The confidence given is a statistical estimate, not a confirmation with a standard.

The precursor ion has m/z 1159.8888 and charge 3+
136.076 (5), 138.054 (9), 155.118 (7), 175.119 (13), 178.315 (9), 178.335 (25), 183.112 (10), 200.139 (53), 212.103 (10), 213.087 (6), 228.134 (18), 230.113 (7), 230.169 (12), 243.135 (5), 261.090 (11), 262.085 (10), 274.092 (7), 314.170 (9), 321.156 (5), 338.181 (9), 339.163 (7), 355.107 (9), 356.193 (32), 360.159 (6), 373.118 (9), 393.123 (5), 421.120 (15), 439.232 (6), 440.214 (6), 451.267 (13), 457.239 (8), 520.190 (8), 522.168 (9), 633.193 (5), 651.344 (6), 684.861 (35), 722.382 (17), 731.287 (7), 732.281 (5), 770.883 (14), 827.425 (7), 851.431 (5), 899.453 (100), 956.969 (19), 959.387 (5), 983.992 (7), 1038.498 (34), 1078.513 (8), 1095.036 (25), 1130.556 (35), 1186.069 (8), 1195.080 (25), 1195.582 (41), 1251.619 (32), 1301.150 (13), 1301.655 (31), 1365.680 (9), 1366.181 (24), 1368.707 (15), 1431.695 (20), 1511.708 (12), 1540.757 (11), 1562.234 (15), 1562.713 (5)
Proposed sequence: NLQTC[Carbamidomethyl]MEVLEALYDGSLGDC[Carbamidomethyl]K[TMT6plex]EAAEIYR (99%)
PTMs: carbamidomethylation on C5, carbamidomethylation on C20 and a TMT 6/10/11-plex tag on K21; Mass error: -0.5 ppm; Cleavages seen: 21 of 27; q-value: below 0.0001; Source protein: N-alpha-acetyltransferase 15, NatA auxiliary subunit (NAA15, Q9BXJ9); Taxon: Homo sapiens; Measured neutral mass: 3476.645 Da; Order taken from the database: N1-L2, C5-M6, G15-S16, G18-D19, C20-K21, A24-E25
Matched peaks: imm Y at 136.076, y_1 at 175.119, a_2 at 200.139, int. QT-H2O at 212.103, b_2 at 228.134, int. QT at 230.113, cleaved tag at 230.169, int. LE at 243.135, int. ME at 261.090, int. TC[Carbamidomethyl] at 262.085, int. LEA at 314.170, y_2-NH3 at 321.156, y_2 at 338.181, b_3-NH3 at 339.163, b_3 at 356.193, int. MEV at 360.159, int. TC[Carbamidomethyl]M at 393.123, int. C[Carbamidomethyl]ME at 421.120, b_4-H2O at 439.232, b_4-NH3 at 440.214, y_3 at 451.267, b_4 at 457.239, int. C[Carbamidomethyl]MEV at 520.190, int. TC[Carbamidomethyl]ME at 522.168, y_5 at 651.344, y_9²⁺ at 684.861, y_6 at 722.382, b_6-NH3 at 731.287, y_11²⁺ at 770.883, y_12²⁺ at 827.425, y_7 at 851.431, y_14²⁺ at 899.453, y_15²⁺ at 956.969, b_8-NH3 at 959.387, y_16²⁺ at 1038.498, y_17²⁺ at 1095.036, y_18²⁺ at 1130.556, y_19-H2O²⁺ at 1186.069, y_19²⁺ at 1195.080, y_19²⁺ isotope at 1195.582, y_20²⁺ at 1251.619, y_21²⁺ at 1301.150, y_21²⁺ isotope at 1301.655, y_22²⁺ at 1365.680, y_22²⁺ isotope at 1366.181, y_9 at 1368.707, y_11 at 1540.757, b_26-NH3²⁺ at 1562.234

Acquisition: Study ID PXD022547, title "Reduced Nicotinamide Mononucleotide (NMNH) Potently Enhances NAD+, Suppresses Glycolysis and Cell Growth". The biological source of the sample is Homo sapiens. Sample details: material: cultured cells. Protein cleavage by trypsin. Setup: Orbitrap Fusion Lumos, HCD.